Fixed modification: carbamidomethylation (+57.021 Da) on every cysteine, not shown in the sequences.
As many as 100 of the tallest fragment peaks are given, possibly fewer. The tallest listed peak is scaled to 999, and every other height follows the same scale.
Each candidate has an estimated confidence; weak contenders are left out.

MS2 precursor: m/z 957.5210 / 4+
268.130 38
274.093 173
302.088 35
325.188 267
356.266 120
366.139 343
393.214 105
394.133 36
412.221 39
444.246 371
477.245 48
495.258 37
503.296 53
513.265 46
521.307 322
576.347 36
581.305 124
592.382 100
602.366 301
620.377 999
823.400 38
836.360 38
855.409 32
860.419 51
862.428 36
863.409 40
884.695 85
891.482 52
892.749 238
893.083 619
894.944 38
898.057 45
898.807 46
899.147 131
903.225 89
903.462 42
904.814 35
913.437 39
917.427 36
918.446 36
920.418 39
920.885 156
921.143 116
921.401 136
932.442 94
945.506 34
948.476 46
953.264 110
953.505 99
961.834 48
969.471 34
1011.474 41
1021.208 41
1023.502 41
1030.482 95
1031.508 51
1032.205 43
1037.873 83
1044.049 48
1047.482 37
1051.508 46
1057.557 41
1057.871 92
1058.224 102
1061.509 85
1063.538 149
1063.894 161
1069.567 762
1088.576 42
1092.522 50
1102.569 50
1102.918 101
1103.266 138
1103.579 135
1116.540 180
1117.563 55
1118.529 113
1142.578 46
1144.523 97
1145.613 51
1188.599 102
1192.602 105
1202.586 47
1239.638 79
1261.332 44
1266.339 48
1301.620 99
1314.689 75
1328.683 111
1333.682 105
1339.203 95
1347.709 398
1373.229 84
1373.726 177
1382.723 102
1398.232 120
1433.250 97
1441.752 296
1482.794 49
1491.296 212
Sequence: YTKKVPQVSTPTLVEVSRNLGKVGSKCCKHPEAK isolated at M+1 (highly likely)
PTMs: only the fixed ones | Chemical formula: C166H281N49O50S2 | Monoisotopic mass: 3825.0393 Da | Matched intensity: 46% | Source protein: Albumin (ALB, P02768) | Location: 435-468 | Organism: Homo sapiens | Neutral mass: 3826.055 Da (M+1 peak) | Stretches of unproven order: Y1-K3, P6-Q7, P11-V14, E15-V23, G24-K29, P31-K34
Labelled peaks:
325.19 int. VPQ
356.27 int. KKV
393.21 b3
412.22 int. PQVS
444.25 y4
503.30 b4-H2O
513.27 int. PQVST
521.31 b4
581.31 y5
592.38 a5
602.37 b5-H2O
620.38 b5
898.81 y24+++
899.15 y24+++ M+1
1069.57 y29+++
1102.57 y30+++
1142.58 y20++
1239.64 y22-H2O++
1301.62 y11
1339.20 y24-NH3++
1347.71 y24++
1398.23 y25++
1433.25 y26-NH3++
1441.75 y26++
1482.79 y27-NH3++
1491.30 y27++

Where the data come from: The sample originates from Homo sapiens. Sample conditions: strain: primary adipose-derived stem cells; medium: StemPro E8 serum- and albumin-free medium; time: 24 h preconditioning; method: nanoUPLC C18 reversed phase, Q Exactive Plus, positive mode, label-free. The sample was digested using trypsin. Fragmentation by HCD.